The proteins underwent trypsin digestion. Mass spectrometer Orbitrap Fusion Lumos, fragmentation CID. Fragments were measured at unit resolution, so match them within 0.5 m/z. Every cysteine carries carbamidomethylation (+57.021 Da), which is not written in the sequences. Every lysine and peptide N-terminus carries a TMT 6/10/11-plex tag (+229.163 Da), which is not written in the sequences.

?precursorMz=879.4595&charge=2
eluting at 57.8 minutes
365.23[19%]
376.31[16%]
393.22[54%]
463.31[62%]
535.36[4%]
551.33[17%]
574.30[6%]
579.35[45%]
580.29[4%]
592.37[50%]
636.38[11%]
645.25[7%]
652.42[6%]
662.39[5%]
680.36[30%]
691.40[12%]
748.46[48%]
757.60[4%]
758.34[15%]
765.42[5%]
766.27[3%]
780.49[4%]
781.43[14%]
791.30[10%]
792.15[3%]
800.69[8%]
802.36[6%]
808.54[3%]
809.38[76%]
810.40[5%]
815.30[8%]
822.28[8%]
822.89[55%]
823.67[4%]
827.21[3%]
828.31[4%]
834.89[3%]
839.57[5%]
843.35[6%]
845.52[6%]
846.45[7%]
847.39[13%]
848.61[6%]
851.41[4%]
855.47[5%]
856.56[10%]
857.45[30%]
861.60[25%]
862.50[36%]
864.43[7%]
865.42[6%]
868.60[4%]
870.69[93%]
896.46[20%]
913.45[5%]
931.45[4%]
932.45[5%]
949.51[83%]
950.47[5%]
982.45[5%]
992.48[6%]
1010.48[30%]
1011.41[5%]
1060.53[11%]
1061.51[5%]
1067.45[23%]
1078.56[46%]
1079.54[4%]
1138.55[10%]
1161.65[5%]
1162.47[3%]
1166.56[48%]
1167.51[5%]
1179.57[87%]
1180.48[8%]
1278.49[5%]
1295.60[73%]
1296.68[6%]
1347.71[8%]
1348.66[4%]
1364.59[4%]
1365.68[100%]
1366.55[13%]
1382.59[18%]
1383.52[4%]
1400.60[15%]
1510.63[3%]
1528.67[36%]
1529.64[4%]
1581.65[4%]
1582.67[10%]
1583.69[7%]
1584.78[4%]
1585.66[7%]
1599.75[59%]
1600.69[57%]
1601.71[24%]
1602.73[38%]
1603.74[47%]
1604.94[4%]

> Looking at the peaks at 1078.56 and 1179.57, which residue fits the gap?
The peaks are 101.01 apart, matching threonine (T) with residue mass 101.05.

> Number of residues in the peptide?
Residue count: 11.

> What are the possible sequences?
YWTESNGVESK
Certainty: confident

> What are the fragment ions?
1365.68 is y(10), 870.69 is precursor-H2O²⁺, 1179.57 is y(9), 949.51 is y(7), 809.38 is b(4), 1295.60 is b(9), 463.31 is y(2), 393.22 is b(1), 592.37 is y(3), 748.46 is y(5), 1166.56 is b(8), 1078.56 is y(8), 579.35 is b(2), 862.50 is y(6), 680.36 is b(3), 1010.48 is b(6), 1067.45 is b(7), 896.46 is b(5), 365.23 is a(1), 1382.59 is b(10), 551.33 is a(2), 376.31 is y(1), 781.43 is a(4), 1366.55 is y(10) iso1, 691.40 is y(4), 1060.53 is y(8)-H2O, 1138.55 is a(8), 791.30 is b(4)-H2O, 1347.71 is y(10)-H2O, 1180.48 is y(9) iso1, 1296.68 is b(9) iso1, 574.30 is y(3)-H2O, 992.48 is b(6)-H2O, 845.52 is y(6)-NH3, 652.42 is a(3), 1161.65 is y(9)-H2O, 1011.41 is b(6) iso1, 932.45 is y(7)-NH3, 662.39 is b(3)-H2O, 950.47 is y(7) iso1, 1167.51 is b(8) iso1, 810.40 is b(4) iso1, 1278.49 is b(9)-NH3, 982.45 is a(6), 1364.59 is b(10)-H2O, 580.29 is b(2) iso1, 1079.54 is y(8) iso1, 931.45 is y(7)-H2O, 1383.52 is b(10) iso1, 1162.47 is y(9)-H2O iso1, 792.15 is b(4)-H2O iso1

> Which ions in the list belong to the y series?
y1, y2, y3, y4, y5, y6, y7, y8, y9 and y10.

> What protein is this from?
Maternal embryonic leucine zipper kinase (MELK, Q14680), residues 396 to 406.